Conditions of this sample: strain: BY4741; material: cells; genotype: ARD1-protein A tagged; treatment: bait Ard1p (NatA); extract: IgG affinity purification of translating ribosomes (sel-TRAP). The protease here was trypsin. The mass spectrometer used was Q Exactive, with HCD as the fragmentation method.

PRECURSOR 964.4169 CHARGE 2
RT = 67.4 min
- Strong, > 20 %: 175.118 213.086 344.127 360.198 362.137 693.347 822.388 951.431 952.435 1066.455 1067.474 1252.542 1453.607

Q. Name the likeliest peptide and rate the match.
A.
1. ETMLSNWDEEFWANR, probability 0.99

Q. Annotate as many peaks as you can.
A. 175.12 [y1]; 360.20 [y3]; 693.35 [y5]; 822.39 [y6]; 951.43 [y7]; 1066.46 [y8]; 1252.54 [y9]; 1453.61 [y11]; 362.14 [b3]; 213.09 [b2-18]; 344.13 [b3-18]; 952.44 [y7 iso1]